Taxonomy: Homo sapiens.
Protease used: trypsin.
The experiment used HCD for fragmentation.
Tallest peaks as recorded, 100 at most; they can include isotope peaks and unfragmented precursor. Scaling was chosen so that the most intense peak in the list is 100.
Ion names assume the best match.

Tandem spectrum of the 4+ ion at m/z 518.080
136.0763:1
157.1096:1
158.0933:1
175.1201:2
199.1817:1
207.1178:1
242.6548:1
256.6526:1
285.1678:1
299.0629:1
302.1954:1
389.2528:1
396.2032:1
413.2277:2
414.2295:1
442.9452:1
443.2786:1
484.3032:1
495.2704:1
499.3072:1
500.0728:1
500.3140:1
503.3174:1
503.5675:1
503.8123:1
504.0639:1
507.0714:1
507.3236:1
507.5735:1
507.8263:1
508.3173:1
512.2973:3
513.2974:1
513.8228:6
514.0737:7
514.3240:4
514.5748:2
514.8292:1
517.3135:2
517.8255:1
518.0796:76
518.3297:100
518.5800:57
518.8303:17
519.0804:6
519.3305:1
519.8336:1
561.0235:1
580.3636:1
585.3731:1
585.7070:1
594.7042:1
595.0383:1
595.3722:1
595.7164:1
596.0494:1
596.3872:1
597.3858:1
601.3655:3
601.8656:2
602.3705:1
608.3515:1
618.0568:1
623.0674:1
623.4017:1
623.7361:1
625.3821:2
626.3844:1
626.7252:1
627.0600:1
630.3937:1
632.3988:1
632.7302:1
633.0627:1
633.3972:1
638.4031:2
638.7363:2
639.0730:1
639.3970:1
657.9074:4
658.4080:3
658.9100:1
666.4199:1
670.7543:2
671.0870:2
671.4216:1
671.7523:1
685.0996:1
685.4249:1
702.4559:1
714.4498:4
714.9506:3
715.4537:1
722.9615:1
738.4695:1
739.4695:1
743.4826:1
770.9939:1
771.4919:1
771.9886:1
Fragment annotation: 175.1201 y1 +R, 389.2528 y3 +TI, 630.3937 y5 +LQ, 743.4826 y6 +I, 666.4199 y10++, 722.9615 y11++ +L, 595.7164 y14+++ +QVL, 638.4031 y15+++ +Q, 285.1678 b2 +RQ, 413.2277 b3 +Q, 207.1178 b3++, 512.2973 b4 +V, 256.6526 b4++, 625.3821 b5 +L, 738.4695 b6 +L, 442.9452 b10+++, 561.0235 b13+++ +ILQ, 594.7042 b14+++ +T, 632.3988 b15+++ +I, 157.1096 y1-H2O, 158.0933 y1-NH3, 499.3072 y4-H2O, 601.3655 y9-NH3++, 657.9074 y10-NH3++, 714.4498 y11-NH3++, 770.9939 y12-NH3++, 396.2032 b3-NH3, 495.2704 b4-NH3, 608.3515 b5-NH3, 484.3032 a4, 597.3858 a5, 513.8228 precursor-NH3++++, 518.0796 precursor++++, 136.0763 Y immonium, 414.2295 b3 isotope, 443.2786 b10+++ isotope, 513.2974 b4 isotope, 514.0737 precursor-NH3++++ isotope, 514.3240 precursor-NH3++++ 2nd isotope, 514.5748 precursor-NH3++++ 3rd isotope, 518.3297 precursor++++ isotope, 518.5800 precursor++++ 2nd isotope, 518.8303 precursor++++ 3rd isotope, 595.0383 b14+++ isotope, 595.3722 b14+++ 2nd isotope, 596.0494 y14+++ isotope, 596.3872 y14+++ 2nd isotope, 601.8656 y9-NH3++ isotope, 602.3705 y9-NH3++ 2nd isotope, 626.3844 b5 isotope, 632.7302 b15+++ isotope, 633.0627 b15+++ 2nd isotope, 633.3972 b15+++ 3rd isotope, 638.7363 y15+++ isotope, 639.0730 y15+++ 2nd isotope, 658.4080 y10-NH3++ isotope, 658.9100 y10-NH3++ 2nd isotope, 714.9506 y11-NH3++ isotope, 715.4537 y11-NH3++ 2nd isotope, 739.4695 b6 isotope, 771.4919 y12-NH3++ isotope, 771.9886 y12-NH3++ 2nd isotope
Best match: RQQVLLLYRRILQTIR, probability 99%
Calculated mass: 2068.2745 Da | Explained intensity: 91% | Cleavages seen: 11 of 15 | Source protein: LYR motif-containing protein 2 (LYRM2, Q9NU23) | Measured neutral mass: 2068.291 Da | Order not shown by the fragments: L7-R10, L12-Q13